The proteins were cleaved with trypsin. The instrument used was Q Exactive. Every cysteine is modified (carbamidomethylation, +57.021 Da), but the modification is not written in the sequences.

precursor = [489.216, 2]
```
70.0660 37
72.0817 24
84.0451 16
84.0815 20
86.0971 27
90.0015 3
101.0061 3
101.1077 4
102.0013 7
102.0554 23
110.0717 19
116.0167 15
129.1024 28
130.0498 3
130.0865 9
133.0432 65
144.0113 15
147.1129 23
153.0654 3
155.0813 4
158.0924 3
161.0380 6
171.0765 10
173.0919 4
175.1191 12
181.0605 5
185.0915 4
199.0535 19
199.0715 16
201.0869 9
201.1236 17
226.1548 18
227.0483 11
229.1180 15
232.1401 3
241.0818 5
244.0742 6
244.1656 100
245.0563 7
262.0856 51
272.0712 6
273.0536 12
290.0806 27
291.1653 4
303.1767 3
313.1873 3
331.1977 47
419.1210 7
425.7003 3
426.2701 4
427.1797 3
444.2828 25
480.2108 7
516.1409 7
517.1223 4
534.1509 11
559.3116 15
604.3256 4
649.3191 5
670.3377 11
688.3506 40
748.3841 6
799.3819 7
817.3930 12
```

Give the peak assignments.
m/z 147.1129: y1 +K
m/z 244.1656: y2 +P
m/z 331.1977: y3 +S
m/z 444.2828: y4 +I
m/z 559.3116: y5 +D
m/z 688.3506: y6 +E
m/z 817.3930: y7 +E
m/z 290.0806: b2 +CE
m/z 419.1210: b3 +E
m/z 534.1509: b4 +D
m/z 129.1024: y1-H2O
m/z 130.0865: y1-NH3
m/z 226.1548: y2-H2O
m/z 313.1873: y3-H2O
m/z 426.2701: y4-H2O
m/z 670.3377: y6-H2O
m/z 799.3819: y7-H2O
m/z 272.0712: b2-H2O
m/z 516.1409: b4-H2O
m/z 133.0432: a1
m/z 262.0856: a2
m/z 480.2108: p-H2O++
m/z 185.0915: SP internal
m/z 201.1236: IS internal
m/z 229.1180: DI internal
m/z 70.0660: Imm-P
m/z 84.0451: Imm-E-H2O
m/z 84.0815: Imm-K-NH3
m/z 86.0971: Imm-L/I
m/z 101.1077: Imm-K
m/z 102.0554: Imm-E

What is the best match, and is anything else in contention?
{"CEEDISPK": "near certain, 99%"}

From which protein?
RNA polymerase-binding protein DksA (MXAN_3200, Q1D7H2), residues 87 to 94.

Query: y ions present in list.
y1, y2, y3, y4, y5, y6 and y7.

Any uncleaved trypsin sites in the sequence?
Missed cleavages: none.